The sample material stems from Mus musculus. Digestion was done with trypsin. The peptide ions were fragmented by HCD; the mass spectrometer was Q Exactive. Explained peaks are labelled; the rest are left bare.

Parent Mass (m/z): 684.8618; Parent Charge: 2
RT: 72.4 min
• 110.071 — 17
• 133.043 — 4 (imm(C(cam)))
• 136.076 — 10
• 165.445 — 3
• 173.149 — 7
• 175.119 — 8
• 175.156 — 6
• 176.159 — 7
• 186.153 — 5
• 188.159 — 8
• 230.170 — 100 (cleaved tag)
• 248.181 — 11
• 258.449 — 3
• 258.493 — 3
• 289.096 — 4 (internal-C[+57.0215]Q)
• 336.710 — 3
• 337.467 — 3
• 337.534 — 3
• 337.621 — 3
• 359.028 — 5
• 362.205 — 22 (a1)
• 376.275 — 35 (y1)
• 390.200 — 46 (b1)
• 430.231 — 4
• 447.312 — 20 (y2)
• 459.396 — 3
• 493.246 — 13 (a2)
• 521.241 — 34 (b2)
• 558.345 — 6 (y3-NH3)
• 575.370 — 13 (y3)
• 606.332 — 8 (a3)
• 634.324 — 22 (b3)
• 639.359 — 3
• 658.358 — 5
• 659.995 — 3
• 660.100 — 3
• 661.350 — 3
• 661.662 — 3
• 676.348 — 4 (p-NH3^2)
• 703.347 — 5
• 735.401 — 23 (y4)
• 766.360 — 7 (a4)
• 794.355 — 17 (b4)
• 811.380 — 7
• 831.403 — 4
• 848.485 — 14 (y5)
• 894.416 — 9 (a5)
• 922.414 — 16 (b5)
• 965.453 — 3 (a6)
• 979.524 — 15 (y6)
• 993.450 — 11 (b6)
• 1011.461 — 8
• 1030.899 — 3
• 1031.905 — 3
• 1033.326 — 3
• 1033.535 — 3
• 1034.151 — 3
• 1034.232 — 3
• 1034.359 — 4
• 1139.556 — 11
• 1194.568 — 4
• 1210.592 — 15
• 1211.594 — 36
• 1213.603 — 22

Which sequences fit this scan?
[+229.1629]-C[+57.0215]MLC[+57.0215]QAK[+229.1629] (prob. 99%)

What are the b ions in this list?
b1, b2, b3, b4, b5 and b6.

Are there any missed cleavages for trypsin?
The peptide contains none.